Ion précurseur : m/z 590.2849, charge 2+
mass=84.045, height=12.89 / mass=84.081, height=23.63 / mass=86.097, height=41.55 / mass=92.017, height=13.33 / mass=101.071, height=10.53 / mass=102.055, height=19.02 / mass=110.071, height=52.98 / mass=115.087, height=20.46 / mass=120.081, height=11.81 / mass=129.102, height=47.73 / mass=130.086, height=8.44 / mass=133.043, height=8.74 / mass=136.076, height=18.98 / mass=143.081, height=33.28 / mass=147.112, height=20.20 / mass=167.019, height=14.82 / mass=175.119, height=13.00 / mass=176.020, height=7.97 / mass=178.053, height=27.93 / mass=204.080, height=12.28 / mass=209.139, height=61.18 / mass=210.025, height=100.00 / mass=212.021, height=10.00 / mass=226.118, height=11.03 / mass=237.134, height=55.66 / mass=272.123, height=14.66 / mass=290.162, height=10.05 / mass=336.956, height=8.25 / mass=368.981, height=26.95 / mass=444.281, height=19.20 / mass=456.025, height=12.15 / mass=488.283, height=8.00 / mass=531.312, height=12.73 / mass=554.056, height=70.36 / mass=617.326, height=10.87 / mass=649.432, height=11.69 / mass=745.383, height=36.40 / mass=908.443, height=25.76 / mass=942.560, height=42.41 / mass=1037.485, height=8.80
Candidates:
#1 AAEYGAEALER (confident)
Molecular formula: C50H78N14O19
Mass error: -1.3 ppm
Share of listed intensity explained: 27%
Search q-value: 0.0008
Protein: Hemoglobin subunit alpha (HBA, P01966)
Protein positions: 22-32
Protein's organism: Bos taurus
Precursor neutral mass: 1178.555 Da
Specificity: one end was not made by the enzyme
Order not fixed by the main ion series: G5-A6, A8-E10
Matched peaks: 84.045 imm. E-H2O; 86.097 imm. L/I; 102.055 imm. E; 115.087 a2; 136.076 imm. Y; 143.081 b2; 175.119 y1; 272.123 b3; 488.283 y4; 617.326 y5; 745.383 y7; 908.443 y8; 1037.485 y9

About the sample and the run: The study covers Homo sapiens and Mus musculus. Digestion protease: trypsin. The data come from Q Exactive.